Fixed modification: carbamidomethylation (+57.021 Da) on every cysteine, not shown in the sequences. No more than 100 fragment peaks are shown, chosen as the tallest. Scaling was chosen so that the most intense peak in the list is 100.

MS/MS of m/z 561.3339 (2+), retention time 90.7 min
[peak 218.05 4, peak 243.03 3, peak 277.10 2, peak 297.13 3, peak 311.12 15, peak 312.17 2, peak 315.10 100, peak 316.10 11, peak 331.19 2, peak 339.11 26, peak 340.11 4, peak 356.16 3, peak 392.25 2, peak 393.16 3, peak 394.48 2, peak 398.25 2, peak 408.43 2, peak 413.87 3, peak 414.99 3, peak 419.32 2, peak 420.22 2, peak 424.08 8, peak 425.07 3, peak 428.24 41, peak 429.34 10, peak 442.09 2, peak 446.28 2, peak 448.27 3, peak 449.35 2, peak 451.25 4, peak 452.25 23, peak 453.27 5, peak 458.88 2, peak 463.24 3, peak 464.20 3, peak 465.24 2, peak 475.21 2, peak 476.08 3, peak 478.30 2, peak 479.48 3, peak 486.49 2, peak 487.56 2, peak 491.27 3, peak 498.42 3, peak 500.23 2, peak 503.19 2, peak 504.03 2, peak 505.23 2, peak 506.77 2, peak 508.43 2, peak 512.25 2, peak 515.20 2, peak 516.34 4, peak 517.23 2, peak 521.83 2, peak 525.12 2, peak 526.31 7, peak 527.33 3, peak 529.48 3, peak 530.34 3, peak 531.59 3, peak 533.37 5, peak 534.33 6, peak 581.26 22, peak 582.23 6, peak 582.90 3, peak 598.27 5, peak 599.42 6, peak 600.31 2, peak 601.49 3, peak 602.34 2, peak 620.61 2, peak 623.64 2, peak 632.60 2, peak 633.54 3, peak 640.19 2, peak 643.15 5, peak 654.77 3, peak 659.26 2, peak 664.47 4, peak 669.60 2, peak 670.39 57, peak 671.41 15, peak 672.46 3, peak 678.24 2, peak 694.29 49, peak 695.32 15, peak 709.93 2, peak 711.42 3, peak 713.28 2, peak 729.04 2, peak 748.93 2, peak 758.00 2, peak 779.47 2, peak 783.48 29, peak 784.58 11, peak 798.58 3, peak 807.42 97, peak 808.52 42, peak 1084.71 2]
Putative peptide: (pyro)-QGAVLELIPAK [95%]
PTMs: cyclisation to pyroglutamate on the N-terminus; Calculated mass: 1120.6492 Da; Precursor error: +3.6 ppm; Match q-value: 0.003; Organism: Mesomycoplasma hyopneumoniae; Measured neutral mass: 1120.653 Da
Assigned peaks: 218.05 is y(2), 297.13 is y(3)-H2O, 311.12 is a(4), 315.10 is y(3), 339.11 is b(4), 428.24 is y(4), 429.34 is y(4) 13C, 452.25 is b(5), 453.27 is b(5) 13C, 581.26 is b(6), 582.23 is b(6) 13C, 670.39 is y(6), 671.41 is y(6) 13C, 694.29 is b(7), 695.32 is b(7) 13C, 779.47 is a(8), 783.48 is y(7), 784.58 is y(7) 13C, 807.42 is b(8), 808.52 is b(8) 13C

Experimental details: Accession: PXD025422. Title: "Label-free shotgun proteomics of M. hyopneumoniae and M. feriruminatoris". The study's record names Mesomycoplasma hyopneumoniae 232 and Mycoplasma feriruminatoris. Experimental condition: strain: 232; material: cells; medium: Hayflick medium without glucose with 0.5% sodium pyruvate; time: 48 h growth. Protease used: trypsin. Instrument used: LTQ Orbitrap Velos. Fragmentation used: CID. MS2 resolution: low (0.5 m/z tolerance).